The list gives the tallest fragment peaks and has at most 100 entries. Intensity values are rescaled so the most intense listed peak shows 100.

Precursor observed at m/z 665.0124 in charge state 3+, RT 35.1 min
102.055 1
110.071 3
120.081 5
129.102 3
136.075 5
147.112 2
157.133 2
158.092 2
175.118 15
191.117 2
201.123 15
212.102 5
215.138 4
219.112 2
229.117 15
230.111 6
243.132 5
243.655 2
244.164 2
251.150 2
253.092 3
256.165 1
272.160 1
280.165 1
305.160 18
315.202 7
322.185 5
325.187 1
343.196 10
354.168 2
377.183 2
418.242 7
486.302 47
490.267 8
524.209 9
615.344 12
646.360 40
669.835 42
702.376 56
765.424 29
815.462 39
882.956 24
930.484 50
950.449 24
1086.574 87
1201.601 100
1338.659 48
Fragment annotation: 175.118 y1, 486.302 y4, 243.655 y4++, 615.344 y5, 702.376 y6, 815.462 y7, 930.484 y8, 1086.574 y10, 1201.601 y11, 1338.659 y12, 669.835 y12++, 882.956 y16++, 229.117 b2, 158.092 y1-NH3, 201.123 a2, 215.138 internal LT, 243.132 internal EI, 251.150 internal LH, 253.092 internal HD, 322.185 internal ALH, 102.055 imm E, 110.071 imm H
Possible sequences:
* VEIEALHDGVDLSEPLTR, probability 0.99
Modifications: none
Explained intensity: 75%
Bonds covered: 10 of 17
Source protein: Uncharacterized protein (PPAR00522_LOCUS9605, A0A7S0UZ16)
Protein positions: 306-323
Neutral mass: 1992.015 Da

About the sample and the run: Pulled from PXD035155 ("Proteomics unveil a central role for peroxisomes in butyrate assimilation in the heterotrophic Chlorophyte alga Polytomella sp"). Sample origin: Polytomella sp. SAG 198.80. Sample details: strain: SAG 198.80; material: cells; medium: HBP medium with butyrate (1 gC/L); time: exponential growth phase. Protein digestion was performed with trypsin. The spectra were recorded on Q Exactive HF.